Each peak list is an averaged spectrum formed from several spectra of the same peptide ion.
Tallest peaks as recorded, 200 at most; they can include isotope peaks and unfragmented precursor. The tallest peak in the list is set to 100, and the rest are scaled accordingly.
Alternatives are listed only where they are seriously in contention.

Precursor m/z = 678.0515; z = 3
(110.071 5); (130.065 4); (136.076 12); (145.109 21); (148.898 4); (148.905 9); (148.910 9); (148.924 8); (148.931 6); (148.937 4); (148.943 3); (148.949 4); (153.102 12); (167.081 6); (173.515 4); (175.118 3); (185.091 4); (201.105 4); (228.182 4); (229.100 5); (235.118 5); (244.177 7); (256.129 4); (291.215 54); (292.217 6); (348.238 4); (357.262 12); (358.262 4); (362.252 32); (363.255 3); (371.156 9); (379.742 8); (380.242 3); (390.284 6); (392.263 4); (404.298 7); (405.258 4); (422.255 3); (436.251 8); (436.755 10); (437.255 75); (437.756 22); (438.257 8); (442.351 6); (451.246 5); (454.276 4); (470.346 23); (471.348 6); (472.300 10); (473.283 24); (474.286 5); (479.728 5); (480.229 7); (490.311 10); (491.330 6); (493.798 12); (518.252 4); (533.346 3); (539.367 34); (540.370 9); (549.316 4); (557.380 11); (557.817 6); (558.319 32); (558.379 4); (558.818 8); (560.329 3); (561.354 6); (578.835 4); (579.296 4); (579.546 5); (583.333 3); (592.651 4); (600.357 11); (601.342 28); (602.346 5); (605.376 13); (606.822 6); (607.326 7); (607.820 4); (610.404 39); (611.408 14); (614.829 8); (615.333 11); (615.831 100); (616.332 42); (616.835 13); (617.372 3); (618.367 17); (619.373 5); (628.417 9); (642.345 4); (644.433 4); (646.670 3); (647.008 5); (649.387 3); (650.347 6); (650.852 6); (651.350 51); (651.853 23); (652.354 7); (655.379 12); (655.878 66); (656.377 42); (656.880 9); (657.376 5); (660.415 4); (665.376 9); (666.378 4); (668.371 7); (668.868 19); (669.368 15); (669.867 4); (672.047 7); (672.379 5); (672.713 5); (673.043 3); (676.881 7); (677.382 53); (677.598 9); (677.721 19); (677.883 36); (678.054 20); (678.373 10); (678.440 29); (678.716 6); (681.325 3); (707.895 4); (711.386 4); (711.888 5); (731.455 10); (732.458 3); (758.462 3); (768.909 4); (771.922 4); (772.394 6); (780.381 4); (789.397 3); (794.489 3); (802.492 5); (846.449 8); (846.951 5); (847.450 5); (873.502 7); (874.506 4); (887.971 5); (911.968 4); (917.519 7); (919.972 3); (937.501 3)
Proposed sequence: [iTRAQ4plex]-NK[iTRAQ4plex]LNDLEDALQQAK[iTRAQ4plex] 99%
Modifications: an iTRAQ 4-plex tag on the N-terminus, an iTRAQ 4-plex tag on K2 and an iTRAQ 4-plex tag on K14
Formula: C79[13C]9H150N23[15N]3O28
Monoisotopic mass: 2031.1326 Da
Explained intensity: 45%
Cleavages seen: 11 of 13
Fragment assignments: 145.109 is tag ion | 291.215 is y1 | 292.217 is y1 iso1 | 362.252 is y2 | 363.255 is y2 iso1 | 379.742 is b4++ | 380.242 is b4++ iso1 | 437.255 is b5++ | 437.756 is b5++ iso1 | 438.257 is b5++ iso2 | 472.300 is y3-H2O | 473.283 is y3-NH3 | 474.286 is y3-NH3 iso1 | 490.311 is y3 | 493.798 is b6++ | 549.316 is b7-H2O++ | 558.319 is b7++ | 558.818 is b7++ iso1 | 600.357 is y4-H2O | 601.342 is y4-NH3 | 602.346 is y4-NH3 iso1 | 606.822 is b8-H2O++ | 607.326 is b8-H2O++ iso1 | 607.820 is b8-H2O++ iso2 | 615.831 is b8++ | 616.332 is b8++ iso1 | 616.835 is b8++ iso2 | 618.367 is y4 | 619.373 is y4 iso1 | 642.345 is b9-H2O++ | 644.433 is b3 | 651.350 is b9++ | 651.853 is b9++ iso1 | 652.354 is b9++ iso2 | 672.047 is precursor-H2O+++ | 672.379 is precursor-H2O+++ iso1 | 672.713 is precursor-H2O+++ iso2 | 673.043 is precursor-H2O+++ iso3 | 678.054 is precursor+++ | 707.895 is b10++ | 731.455 is y5 | 732.458 is y5 iso1 | 771.922 is b11++ | 802.492 is y6 | 873.502 is b5 | 874.506 is b5 iso1 | 917.519 is y7

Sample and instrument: The sample was obtained from Plasmodium falciparum. For these spectra the fragmentation method was HCD.